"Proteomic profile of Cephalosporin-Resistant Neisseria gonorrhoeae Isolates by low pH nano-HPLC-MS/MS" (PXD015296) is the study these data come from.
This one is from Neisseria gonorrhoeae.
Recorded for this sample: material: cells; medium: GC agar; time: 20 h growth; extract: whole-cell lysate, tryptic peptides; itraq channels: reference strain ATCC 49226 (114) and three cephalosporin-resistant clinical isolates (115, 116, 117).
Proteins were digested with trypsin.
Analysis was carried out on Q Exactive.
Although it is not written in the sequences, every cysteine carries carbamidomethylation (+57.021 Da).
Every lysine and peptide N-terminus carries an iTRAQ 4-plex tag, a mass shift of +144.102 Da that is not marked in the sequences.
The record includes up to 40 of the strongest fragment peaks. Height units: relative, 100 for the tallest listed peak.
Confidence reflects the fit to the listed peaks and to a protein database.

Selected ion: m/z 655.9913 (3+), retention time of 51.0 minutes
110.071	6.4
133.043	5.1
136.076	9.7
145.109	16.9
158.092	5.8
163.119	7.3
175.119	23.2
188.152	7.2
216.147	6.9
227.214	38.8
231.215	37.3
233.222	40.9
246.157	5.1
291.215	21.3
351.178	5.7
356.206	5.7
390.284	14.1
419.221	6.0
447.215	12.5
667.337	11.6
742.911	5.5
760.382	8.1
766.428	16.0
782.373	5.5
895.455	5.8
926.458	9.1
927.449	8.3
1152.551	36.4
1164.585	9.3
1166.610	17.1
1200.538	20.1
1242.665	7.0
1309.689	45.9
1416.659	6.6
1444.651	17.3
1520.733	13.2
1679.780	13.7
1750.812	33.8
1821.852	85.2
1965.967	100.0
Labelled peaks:
175.119 y1 +R
246.157 y2 +A
766.428 y6
926.458 y7 +C
1152.551 y9 +PE
760.382 y12²⁺ +PNR
1679.780 y13 +C
1750.812 y14 +A
216.147 b1 +A
447.215 b3 +AC
1200.538 b9
1444.651 b11 +PF
158.092 y1-NH3
188.152 a1
419.221 a3
1416.659 a11
1965.967 parent
133.043 Imm-C(cam)
136.076 Imm-Y
145.109 whole tag
Proposed peptides:
* AACPNRPECPFYLAR - 0.99
Mass error: +2.5 ppm
Share of listed intensity explained: 48%
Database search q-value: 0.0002
Protein: ATP-dependent DNA helicase DinG (dinG, A0A5K1QD45)
Neutral mass: 1964.952 Da
Order not shown by the fragments: P4-R6, P7-E8, P10-F11, Y12-L13